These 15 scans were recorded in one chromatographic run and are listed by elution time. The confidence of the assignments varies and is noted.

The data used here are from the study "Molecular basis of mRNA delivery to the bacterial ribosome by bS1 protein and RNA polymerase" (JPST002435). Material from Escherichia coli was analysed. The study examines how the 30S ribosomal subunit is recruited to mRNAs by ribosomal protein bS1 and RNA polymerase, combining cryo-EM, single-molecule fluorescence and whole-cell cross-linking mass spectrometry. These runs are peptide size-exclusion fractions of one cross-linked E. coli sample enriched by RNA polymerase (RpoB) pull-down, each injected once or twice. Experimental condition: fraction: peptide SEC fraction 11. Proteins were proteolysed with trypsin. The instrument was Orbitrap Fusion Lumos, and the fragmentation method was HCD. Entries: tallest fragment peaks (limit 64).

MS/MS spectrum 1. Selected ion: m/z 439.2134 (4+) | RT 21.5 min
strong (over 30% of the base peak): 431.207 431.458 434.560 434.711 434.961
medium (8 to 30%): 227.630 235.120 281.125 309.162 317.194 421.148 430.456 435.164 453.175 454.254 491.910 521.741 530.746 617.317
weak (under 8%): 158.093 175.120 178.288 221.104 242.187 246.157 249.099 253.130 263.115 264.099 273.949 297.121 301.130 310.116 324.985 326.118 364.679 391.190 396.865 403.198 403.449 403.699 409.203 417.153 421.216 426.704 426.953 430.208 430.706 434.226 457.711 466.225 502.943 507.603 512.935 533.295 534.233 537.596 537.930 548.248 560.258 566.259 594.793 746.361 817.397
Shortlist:
1) E(me)HGDLKENAEYHAAR | fairly high, 85%
Theoretical neutral mass: 1752.8180 Da
Precursor mass error: +3.7 ppm
Protein: Transcription elongation factor GreA (greA, P0A6W7)
Assigned peaks: 158.093 = y1-NH3; 175.120 = y1; 227.630 = y4^2; 242.187 = internal LK; 246.157 = y2; 253.130 = a2; 263.115 = b2-H2O; 281.125 = b2; 301.130 = internal YH; 309.162 = y5^2; 310.116 = internal HGD; 317.194 = y3; 364.679 = y6-H2O^2; 396.865 = y10^3; 403.198 = b7-H2O^2; 403.449 = y14^4; 403.699 = y14^4 iso1; 409.203 = y7^2; 434.560 = y11^3; 434.711 = p-H2O^4; 434.961 = p-NH3^4; 435.164 = b4-H2O; 453.175 = b4; 454.254 = y4; 457.711 = y8-NH3^2; 466.225 = y8^2; 491.910 = y13^3; 521.741 = y9-H2O^2; 530.746 = y9^2; 537.596 = y14^3; 537.930 = y14^3 iso1; 548.248 = b5-H2O; 560.258 = b10-H2O^2; 566.259 = b5; 594.793 = y10^2; 617.317 = y5; 746.361 = y6; 817.397 = y7

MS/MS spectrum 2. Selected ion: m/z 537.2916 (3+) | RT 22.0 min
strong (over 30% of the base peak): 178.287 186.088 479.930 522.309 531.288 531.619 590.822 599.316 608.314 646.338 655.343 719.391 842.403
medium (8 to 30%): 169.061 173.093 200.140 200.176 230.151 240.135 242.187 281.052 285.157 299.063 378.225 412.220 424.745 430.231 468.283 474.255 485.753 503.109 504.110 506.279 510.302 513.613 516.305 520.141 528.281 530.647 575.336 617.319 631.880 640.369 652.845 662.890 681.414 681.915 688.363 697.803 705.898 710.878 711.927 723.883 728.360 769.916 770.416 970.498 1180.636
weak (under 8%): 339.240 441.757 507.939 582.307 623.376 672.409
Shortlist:
1) ATKEPIKNEAN(-nh3)NGLK | very low, 35%
2) ATKEPIKNEANN(-nh3)GLK | very low, 35%
Same sequence; the site is what is uncertain.
Assigned peaks (first sequence): 169.061 = internal AN(-nh3); 173.093 = b2; 230.151 = internal TK; 242.187 = y2-H2O; 285.157 = internal NGL; 339.240 = internal PIK; 412.220 = b4-H2O; 430.231 = b4; 441.757 = b8^2; 468.283 = internal KEPI; 479.930 = y13^3; 485.753 = y9^2; 506.279 = b9^2; 513.613 = y14^3; 528.281 = y5; 531.288 = p-H2O^3; 531.619 = p-NH3^3; 582.307 = y11-NH3^2; 590.822 = y11^2; 599.316 = y6; 640.369 = b6; 646.338 = y12-H2O^2; 655.343 = y12^2; 710.878 = y13-NH3^2; 719.391 = y13^2; 728.360 = y7; 769.916 = y14^2; 770.416 = y14^2 iso1; 842.403 = y8; 970.498 = y9; 1180.636 = y11

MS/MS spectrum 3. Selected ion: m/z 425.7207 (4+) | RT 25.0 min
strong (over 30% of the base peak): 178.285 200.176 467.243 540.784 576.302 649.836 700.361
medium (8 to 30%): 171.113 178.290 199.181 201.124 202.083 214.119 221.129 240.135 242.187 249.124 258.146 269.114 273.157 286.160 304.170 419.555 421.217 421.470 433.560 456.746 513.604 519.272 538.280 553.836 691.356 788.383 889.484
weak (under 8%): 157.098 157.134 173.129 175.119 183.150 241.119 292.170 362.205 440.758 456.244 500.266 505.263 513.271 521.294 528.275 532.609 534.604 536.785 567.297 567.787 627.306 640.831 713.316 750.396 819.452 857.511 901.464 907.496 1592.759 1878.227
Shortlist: unknown

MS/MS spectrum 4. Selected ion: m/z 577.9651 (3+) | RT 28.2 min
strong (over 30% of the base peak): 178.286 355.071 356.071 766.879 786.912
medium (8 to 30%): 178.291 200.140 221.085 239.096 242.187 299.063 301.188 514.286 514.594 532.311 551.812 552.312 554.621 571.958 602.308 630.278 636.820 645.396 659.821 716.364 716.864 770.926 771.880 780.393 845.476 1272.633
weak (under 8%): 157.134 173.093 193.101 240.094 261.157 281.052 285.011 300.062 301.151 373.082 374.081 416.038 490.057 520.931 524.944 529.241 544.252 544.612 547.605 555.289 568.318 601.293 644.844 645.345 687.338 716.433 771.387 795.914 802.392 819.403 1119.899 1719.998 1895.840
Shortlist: unknown

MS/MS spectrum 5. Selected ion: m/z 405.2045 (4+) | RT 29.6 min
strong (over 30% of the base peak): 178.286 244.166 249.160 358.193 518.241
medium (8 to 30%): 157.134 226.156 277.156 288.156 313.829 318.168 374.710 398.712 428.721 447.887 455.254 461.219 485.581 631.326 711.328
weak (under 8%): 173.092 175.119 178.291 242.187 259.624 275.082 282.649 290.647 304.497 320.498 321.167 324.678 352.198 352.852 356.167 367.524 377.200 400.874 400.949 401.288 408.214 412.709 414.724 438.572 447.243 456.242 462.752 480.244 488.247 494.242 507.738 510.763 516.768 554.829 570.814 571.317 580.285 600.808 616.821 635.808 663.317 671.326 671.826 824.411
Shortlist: none found

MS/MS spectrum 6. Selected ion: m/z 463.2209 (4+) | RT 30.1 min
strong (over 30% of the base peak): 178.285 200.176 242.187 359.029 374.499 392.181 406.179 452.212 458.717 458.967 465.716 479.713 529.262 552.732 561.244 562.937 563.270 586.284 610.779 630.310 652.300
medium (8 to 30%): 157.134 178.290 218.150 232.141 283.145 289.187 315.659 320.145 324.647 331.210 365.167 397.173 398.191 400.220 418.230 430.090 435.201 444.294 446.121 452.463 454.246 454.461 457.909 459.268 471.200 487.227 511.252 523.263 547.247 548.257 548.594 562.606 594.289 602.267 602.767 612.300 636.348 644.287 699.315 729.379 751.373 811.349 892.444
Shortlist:
1) YGAHGTSHFYVTQ(-nh3)EAAK | medium, 75%
Assigned peaks: 218.150 = y2; 289.187 = y3; 315.659 = y6^2; 320.145 = b9^3; 374.499 = b10^3; 397.173 = b8-H2O^2; 400.220 = y4-H2O; 406.179 = b8^2; 418.230 = y4; 458.717 = p-H2O^4; 458.967 = p-H2O^4 iso1; 479.713 = b9^2; 511.252 = y5-H2O; 529.262 = y5; 561.244 = b10^2; 562.937 = y16^3; 563.270 = y16^3 iso1; 610.779 = b11^2; 612.300 = y6-H2O; 630.310 = y6; 652.300 = b12-H2O^2; 729.379 = y7; 811.349 = b8; 892.444 = y8

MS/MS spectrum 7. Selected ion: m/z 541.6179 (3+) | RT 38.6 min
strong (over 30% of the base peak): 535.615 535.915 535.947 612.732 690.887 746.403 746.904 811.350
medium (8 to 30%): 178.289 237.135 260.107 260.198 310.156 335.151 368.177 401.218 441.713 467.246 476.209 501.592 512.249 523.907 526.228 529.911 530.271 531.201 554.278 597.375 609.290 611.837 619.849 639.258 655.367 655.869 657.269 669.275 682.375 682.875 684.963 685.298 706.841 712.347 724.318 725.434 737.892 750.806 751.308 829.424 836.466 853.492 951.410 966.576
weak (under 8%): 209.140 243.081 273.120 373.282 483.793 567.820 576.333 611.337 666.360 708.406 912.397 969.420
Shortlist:
1) MQ(-nh3)AASGQLQQSHLLK | very low, 35%
2) MQAASGQ(-nh3)LQQSHLLK | very low, 30%
Same sequence; the site is what is uncertain.
Assigned peaks (first sequence): 243.081 = b2; 260.198 = y2; 273.120 = internal SGQ; 373.282 = y3; 483.793 = y8^2; 535.615 = p-H2O^3; 535.947 = p-NH3^3; 567.820 = y10-NH3^2; 576.333 = y10^2; 597.375 = y5; 611.337 = y11-NH3^2; 611.837 = y11-NH3^2 iso1; 619.849 = y11^2; 639.258 = b7-H2O; 655.367 = y12^2; 655.869 = y12^2 iso1; 657.269 = b7; 682.375 = y13-NH3^2; 682.875 = y13-NH3^2 iso1; 690.887 = y13^2; 708.406 = y6-NH3; 725.434 = y6; 737.892 = y14-NH3^2; 746.403 = y14^2; 746.904 = y14^2 iso1; 836.466 = y7-NH3; 853.492 = y7; 966.576 = y8

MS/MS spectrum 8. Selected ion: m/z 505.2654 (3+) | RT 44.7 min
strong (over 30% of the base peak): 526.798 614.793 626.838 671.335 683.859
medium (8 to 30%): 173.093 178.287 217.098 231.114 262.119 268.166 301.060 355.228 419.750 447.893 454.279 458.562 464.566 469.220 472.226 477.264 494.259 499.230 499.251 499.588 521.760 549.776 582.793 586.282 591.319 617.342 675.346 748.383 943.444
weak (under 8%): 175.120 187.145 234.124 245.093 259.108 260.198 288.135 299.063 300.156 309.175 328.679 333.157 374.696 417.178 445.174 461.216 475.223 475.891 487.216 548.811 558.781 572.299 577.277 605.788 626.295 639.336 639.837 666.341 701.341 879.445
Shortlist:
1) FNAEVDEPR(me)PGLR | medium, 75%
2) FNAEVDE(me)PRPGLR | very low, 5%
Same sequence; the site is what is uncertain.
Assigned peaks (first sequence): 175.120 = y1; 234.124 = a2; 245.093 = b2-NH3; 262.119 = b2; 268.166 = internal PGL; 300.156 = internal AEV; 333.157 = b3; 355.228 = y6^2; 419.750 = y7^2; 445.174 = b4-NH3; 477.264 = y8^2; 499.588 = p-NH3^3; 526.798 = y9^2; 591.319 = y10^2; 626.838 = y11^2; 675.346 = y12-NH3^2; 683.859 = y12^2

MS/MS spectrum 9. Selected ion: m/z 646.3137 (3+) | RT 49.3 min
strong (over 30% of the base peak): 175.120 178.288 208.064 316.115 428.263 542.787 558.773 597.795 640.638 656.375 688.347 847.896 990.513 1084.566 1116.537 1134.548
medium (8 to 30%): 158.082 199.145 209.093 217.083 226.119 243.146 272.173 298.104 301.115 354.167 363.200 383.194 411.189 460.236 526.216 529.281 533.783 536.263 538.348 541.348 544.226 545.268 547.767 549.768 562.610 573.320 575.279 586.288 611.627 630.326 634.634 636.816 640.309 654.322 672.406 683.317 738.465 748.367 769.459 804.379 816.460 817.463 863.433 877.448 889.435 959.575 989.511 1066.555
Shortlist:
1) NKSEITDEE(me)YKEFYK | very low, 20%
2) NKSEITDE(me)EYKEFYK | very low, 20%
Same sequence; the site is what is uncertain.
Assigned peaks (first sequence): 226.119 = b2-NH3; 243.146 = b2; 575.279 = y8^2; 586.288 = y4; 640.309 = p-H2O^3; 640.638 = p-NH3^3; 683.317 = y10^2; 804.379 = y12^2; 847.896 = y13^2; 877.448 = y6

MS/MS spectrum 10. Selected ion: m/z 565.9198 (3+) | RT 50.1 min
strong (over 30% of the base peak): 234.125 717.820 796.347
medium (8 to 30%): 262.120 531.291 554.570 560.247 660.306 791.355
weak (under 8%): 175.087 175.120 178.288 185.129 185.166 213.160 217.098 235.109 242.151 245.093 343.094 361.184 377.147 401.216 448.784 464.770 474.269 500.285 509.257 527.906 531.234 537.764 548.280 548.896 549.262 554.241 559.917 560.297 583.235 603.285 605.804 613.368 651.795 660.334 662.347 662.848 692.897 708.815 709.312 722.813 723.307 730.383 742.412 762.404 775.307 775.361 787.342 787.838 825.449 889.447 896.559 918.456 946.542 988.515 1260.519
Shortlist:
1) NFDNMRE(me)DEGLADR | low, 60%
2) NFDNMR(me)EDEGLADR | very low, 30%
Same sequence; the site is what is uncertain.
Protein: Alkyl hydroperoxide reductase C (ahpC, P0AE10)
Assigned peaks (first sequence): 175.120 = y1; 185.129 = internal LA; 234.125 = a2; 242.151 = internal GLA; 245.093 = b2-NH3; 262.120 = b2; 361.184 = y3; 377.147 = b3; 474.269 = y4; 527.906 = y13^3; 531.291 = y5; 537.764 = y9^2; 559.917 = p-H2O^3; 560.247 = p-NH3^3; 583.235 = b9^2; 603.285 = y10^2; 651.795 = y11-NH3^2; 660.306 = y11^2; 660.334 = y6; 708.815 = y12-H2O^2; 709.312 = y12-NH3^2; 717.820 = y12^2; 775.361 = y7; 791.355 = y13^2

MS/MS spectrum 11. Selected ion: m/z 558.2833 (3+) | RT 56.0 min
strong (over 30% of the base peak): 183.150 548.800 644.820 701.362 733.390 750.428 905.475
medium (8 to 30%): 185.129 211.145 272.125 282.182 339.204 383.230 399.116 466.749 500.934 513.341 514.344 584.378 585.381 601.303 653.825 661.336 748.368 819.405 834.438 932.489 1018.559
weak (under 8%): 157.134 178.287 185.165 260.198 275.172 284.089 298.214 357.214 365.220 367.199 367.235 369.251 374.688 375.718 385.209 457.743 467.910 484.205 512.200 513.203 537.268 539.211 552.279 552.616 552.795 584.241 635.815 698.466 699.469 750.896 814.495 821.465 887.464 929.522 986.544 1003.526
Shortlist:
1) GDVISD(-h2o)GPEAPHDILR | very low, 25%
2) GDVISDGPE(-h2o)APHDILR | very low, 10%
Same sequence; the site is what is uncertain.
Assigned peaks (first sequence): 272.125 = b3; 357.214 = a4; 367.199 = b4-H2O; 375.718 = y6^2; 385.209 = b4; 466.749 = y8-H2O^2; 467.910 = y13^3; 500.934 = y14^3; 552.279 = p-H2O^3; 552.616 = p-H2O^3 iso1; 552.795 = y10^2; 601.303 = y11^2; 635.815 = y12-H2O^2; 644.820 = y12^2; 701.362 = y13^2; 750.428 = y6; 750.896 = y14^2; 821.465 = y7; 932.489 = y8-H2O

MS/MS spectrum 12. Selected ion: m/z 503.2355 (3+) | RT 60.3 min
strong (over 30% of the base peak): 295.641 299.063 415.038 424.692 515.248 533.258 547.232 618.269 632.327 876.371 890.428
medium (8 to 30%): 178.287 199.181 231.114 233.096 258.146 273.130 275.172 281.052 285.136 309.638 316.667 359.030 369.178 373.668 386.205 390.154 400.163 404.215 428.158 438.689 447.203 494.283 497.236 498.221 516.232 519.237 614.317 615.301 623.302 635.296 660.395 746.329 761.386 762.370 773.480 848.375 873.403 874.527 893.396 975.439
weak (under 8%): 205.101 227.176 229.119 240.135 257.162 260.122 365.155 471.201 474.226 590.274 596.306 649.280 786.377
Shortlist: unidentified

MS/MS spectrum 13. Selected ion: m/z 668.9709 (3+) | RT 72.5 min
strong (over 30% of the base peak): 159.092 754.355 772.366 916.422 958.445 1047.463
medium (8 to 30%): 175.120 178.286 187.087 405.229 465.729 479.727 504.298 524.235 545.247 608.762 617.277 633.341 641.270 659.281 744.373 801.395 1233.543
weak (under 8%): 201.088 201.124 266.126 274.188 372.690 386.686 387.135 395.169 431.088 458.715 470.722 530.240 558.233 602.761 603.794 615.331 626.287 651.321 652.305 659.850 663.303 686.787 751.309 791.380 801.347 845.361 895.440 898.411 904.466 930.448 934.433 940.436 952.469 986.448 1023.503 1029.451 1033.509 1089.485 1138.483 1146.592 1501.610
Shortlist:
1) AGHEYTLWMDGE(-h2o)EVMVR | fairly high, 90%
Theoretical neutral mass: 2003.8870 Da
Precursor mass error: +1.9 ppm
Protein: UPF0231 protein YacL (yacL, P0A8E6)
Assigned peaks: 159.092 = imm W; 175.120 = y1; 266.126 = b3; 274.188 = y2; 372.690 = y6^2; 386.686 = b7^2; 395.169 = b4; 405.229 = y3; 458.715 = y8^2; 470.722 = b8-H2O^2; 479.727 = b8^2; 504.298 = y4; 524.235 = y9^2; 530.240 = a5; 545.247 = b9^2; 558.233 = b5; 602.761 = b10^2; 608.762 = y10-NH3^2; 615.331 = y5-H2O; 617.277 = y10^2; 626.287 = y15^3; 633.341 = y5; 641.270 = b6-H2O; 659.281 = b6; 663.303 = p-NH3^3; 686.787 = b12^2; 744.373 = y6; 751.309 = b13^2; 754.355 = b7-H2O; 772.366 = b7; 801.395 = y7; 898.411 = y8-H2O; 916.422 = y8; 930.448 = a8; 940.436 = b8-H2O; 958.445 = b8; 1029.451 = y9-H2O; 1047.463 = y9; 1089.485 = b9; 1233.543 = y10; 1501.610 = b13

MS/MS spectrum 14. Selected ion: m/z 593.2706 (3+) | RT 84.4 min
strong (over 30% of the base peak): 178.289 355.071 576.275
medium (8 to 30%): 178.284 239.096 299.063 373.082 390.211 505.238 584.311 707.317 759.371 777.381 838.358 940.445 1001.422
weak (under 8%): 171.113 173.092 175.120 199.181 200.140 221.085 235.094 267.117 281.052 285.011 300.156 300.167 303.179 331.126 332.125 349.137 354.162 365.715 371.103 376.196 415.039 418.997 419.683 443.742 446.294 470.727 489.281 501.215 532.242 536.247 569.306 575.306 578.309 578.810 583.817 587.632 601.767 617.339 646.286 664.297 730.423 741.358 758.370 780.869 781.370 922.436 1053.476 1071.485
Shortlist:
1) Q(deam)VSFNSIYMMADSGAR | medium, 70%
2) QVSFN(deam)SIYMMADSGAR | very low, 25%
Same sequence; the site is what is uncertain.
Protein: DNA-directed RNA polymerase subunit beta' (rpoC, P0A8T8)
Assigned peaks (first sequence): 175.120 = y1; 303.179 = y3; 331.126 = internal ADSG; 354.162 = y7^2; 390.211 = y4; 419.683 = y8^2; 501.215 = y9^2; 505.238 = y5; 576.275 = y6; 646.286 = b6-H2O; 664.297 = b6; 707.317 = y7; 759.371 = b7-H2O; 777.381 = b7; 838.358 = y8; 922.436 = b8-H2O; 940.445 = b8; 1001.422 = y9; 1053.476 = b9-H2O; 1071.485 = b9

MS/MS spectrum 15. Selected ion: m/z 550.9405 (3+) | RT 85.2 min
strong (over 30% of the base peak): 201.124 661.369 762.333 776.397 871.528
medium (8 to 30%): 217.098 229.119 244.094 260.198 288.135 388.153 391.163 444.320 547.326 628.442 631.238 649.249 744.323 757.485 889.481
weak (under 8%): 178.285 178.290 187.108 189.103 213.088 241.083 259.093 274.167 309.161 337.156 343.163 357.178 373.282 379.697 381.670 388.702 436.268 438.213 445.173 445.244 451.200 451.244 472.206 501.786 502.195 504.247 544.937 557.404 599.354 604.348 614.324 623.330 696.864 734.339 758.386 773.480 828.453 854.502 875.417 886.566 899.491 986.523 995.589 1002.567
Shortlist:
1) EEFGGELIDGGPW(kyn)LK | fairly high, 90%
Theoretical neutral mass: 1649.7937 Da
Precursor mass error: +3.6 ppm
Protein: Isocitrate dehydrogenase [NADP] (icd, P08200)
Assigned peaks: 201.124 = internal ID-CO; 229.119 = internal ID; 241.083 = b2-H2O; 244.094 = internal GGE; 259.093 = b2; 260.198 = y2; 274.167 = y4^2; 288.135 = internal PW(kyn); 343.163 = internal IDGG; 357.178 = internal GGEL; 379.697 = y7-H2O^2; 388.153 = b3-H2O; 388.702 = y7^2; 391.163 = internal EFGG; 445.173 = b4-H2O; 445.244 = y8^2; 501.786 = y9^2; 502.195 = b5-H2O; 544.937 = p-H2O^3; 547.326 = y4; 604.348 = y5; 614.324 = y12-H2O^2; 623.330 = y12^2; 631.238 = b6-H2O; 649.249 = b6; 661.369 = y6; 696.864 = y13^2; 734.339 = a7; 744.323 = b7-H2O; 758.386 = y7-H2O; 762.333 = b7; 776.397 = y7; 875.417 = b8; 889.481 = y8; 1002.567 = y9